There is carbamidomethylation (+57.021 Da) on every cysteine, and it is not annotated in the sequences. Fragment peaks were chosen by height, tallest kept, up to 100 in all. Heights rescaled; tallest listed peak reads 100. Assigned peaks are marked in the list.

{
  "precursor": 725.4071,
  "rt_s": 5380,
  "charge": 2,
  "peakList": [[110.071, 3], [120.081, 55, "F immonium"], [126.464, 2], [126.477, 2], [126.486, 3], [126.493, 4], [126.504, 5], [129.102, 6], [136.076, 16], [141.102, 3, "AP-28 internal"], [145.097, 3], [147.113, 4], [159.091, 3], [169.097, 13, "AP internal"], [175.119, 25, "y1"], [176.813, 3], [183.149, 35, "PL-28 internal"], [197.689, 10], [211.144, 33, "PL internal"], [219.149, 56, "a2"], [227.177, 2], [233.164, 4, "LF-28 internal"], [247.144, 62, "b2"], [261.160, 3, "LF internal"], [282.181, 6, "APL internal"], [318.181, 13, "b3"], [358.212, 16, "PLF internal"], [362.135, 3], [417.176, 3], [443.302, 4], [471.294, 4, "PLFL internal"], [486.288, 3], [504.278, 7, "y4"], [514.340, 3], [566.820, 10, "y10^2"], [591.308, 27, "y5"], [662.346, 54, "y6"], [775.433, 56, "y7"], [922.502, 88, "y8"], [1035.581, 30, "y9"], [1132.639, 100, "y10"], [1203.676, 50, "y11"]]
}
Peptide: FVAPLFLASTLDR
Assignment confidence: secure
Other candidates: none in contention
Modified residues: none
Calculated monoisotopic mass: 1448.8028 Da
Error: -2.1 ppm
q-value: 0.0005
From protein: Uncharacterized protein (SMACR_12071, A0A8S8ZY69)
Observed mass: 1448.800 Da
Peptide ends: one end was not made by the enzyme
Residues the ladder does not order: F1-V2, T10-D12

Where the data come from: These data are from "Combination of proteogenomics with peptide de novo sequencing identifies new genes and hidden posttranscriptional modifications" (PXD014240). Material from Sordaria macrospora was analysed. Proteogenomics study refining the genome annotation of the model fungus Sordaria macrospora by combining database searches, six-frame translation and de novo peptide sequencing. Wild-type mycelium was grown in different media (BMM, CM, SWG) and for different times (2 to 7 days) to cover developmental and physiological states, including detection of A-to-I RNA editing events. Digest: trypsin.